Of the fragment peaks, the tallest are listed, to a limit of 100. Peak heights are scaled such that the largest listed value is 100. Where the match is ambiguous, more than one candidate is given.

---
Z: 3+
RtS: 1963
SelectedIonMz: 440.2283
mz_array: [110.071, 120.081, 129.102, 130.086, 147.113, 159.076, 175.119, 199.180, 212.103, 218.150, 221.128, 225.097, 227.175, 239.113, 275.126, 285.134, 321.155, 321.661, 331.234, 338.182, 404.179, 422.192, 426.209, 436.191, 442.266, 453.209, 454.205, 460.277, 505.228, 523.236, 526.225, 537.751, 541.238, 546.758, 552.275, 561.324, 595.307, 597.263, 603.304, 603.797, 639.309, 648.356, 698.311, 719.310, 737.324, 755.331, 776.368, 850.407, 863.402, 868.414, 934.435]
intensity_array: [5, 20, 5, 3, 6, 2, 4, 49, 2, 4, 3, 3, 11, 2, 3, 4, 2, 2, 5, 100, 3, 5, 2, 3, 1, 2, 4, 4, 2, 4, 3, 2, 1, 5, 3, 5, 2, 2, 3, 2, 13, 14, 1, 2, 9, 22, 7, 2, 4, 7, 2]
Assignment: ILGTASHSVDYR (99%)
Error: -3.5 ppm | Backbone bonds with an ion: 10 of 11 | Protein match: FAD-dependent oxidoreductase domain-containing protein 2 (FOXRED2, Q8IWF2) | Position in protein: 381-392 | Measured neutral mass: 1317.663 Da
Peaks accounted for:
175.119,y1
338.182,y2
453.209,y3
552.275,y4
639.309,y5
776.368,y6
863.402,y7
934.435,y8
546.758,y10++
603.304,y11++
227.175,b2
321.155,y2-NH3
537.751,y10-H2O++
199.180,a2
159.076,int. GT
225.097,int. SH
110.071,imm. H

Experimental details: The sample was taken from Homo sapiens. Note that fragmentation was by HCD.